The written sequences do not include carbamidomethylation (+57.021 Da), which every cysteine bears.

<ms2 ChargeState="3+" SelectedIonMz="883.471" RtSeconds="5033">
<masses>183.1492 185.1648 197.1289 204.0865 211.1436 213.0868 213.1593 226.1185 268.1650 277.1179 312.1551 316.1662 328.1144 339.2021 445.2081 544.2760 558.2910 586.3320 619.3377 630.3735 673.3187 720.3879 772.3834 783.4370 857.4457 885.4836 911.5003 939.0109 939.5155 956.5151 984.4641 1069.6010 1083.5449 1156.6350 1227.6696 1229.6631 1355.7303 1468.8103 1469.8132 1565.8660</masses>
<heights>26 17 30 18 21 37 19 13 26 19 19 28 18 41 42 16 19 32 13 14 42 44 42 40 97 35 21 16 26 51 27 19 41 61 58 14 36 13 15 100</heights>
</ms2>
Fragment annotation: 619.3377 y(5), 720.3879 y(6) +T, 857.4457 y(7) +H, 956.5151 y(8) +V, 1069.6010 y(9) +L, 1156.6350 y(10) +S, 1227.6696 y(11) +A, 1355.7303 y(12) +Q, 1468.8103 y(13) +L, 1565.8660 y(14) +P, 783.4370 y(14)²⁺, 939.0109 y(17)²⁺ +PDV, 197.1289 b(2) +VP, 268.1650 b(3) +A, 544.2760 b(5) +FE, 772.3834 b(7) +LD, 984.4641 b(9) +PD, 1083.5449 b(10) +V, 183.1492 int. PL-CO, 185.1648 int. LV-CO, 211.1436 int. PL, 213.0868 int. DP, 213.1593 int. LV, 277.1179 int. FE, 312.1551 int. PDV, 316.1662 int. PAF, 328.1144 int. DPD, 339.2021 int. PLQ, 445.2081 int. PAFE, 558.2910 int. PAFEL, 673.3187 int. PAFELD, 939.5155 y(17)²⁺ iso1, 1469.8132 y(13) iso1
Best candidate: VPAFELDPDVPLQASLVHTTETIR, 99%
Modifications: none | Bond coverage: 15 of 23

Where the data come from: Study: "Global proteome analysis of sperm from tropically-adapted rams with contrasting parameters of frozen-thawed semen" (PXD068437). The sample is from Ovis aries. Conditions of this sample: strain: hair sheep. Cleaved with trypsin. These spectra were measured on Q Exactive Plus.